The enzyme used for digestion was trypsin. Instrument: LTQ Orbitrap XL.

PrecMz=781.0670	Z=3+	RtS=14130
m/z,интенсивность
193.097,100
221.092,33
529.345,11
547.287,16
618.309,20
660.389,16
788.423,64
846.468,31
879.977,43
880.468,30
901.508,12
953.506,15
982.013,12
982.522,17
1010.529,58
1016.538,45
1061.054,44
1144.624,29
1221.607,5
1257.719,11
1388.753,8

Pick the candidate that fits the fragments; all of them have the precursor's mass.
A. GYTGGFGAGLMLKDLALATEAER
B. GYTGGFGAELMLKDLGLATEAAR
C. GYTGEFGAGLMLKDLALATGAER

Choice B (GYTGGFGAELMLKDLGLATEAAR). The matched b and y ions number 6 for A, 13 for B and 10 for C.

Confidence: secure
Peak labels: 193.097 = a2; 221.092 = b2; 547.287 = y5; 788.423 = y8; 879.977 = y17^2+; 901.508 = y9; 953.506 = y18^2+; 982.013 = y19^2+; 982.522 = y19^2+ isotope; 1010.529 = y20^2+; 1016.538 = y10; 1061.054 = y21^2+; 1144.624 = y11; 1257.719 = y12; 1388.753 = y13